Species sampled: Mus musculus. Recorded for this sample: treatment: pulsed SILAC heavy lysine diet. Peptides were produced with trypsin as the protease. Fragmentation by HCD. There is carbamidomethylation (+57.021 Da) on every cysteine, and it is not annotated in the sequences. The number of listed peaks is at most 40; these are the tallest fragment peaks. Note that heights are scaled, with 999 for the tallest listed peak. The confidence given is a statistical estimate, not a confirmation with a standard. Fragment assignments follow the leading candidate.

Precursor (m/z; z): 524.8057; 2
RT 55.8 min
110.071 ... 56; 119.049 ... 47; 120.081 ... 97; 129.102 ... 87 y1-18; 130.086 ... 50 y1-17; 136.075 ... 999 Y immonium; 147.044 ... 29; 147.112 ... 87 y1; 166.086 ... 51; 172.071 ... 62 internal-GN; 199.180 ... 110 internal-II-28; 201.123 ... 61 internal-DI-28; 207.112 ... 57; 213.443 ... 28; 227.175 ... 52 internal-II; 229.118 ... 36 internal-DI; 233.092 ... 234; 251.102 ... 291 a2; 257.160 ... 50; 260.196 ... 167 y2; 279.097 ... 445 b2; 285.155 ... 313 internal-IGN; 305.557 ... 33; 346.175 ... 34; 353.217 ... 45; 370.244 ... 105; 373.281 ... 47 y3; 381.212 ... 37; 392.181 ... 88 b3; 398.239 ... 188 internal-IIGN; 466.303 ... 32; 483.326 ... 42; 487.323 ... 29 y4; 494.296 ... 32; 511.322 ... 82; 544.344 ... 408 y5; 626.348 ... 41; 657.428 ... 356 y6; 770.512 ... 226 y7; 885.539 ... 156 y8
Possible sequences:
1) YDIIGNILK | 0.99
Mods: none | Theoretical neutral mass: 1047.5964 Da | Share of listed intensity explained: 79% | Protein: Neutrophilic granule protein (Ngp, O08692)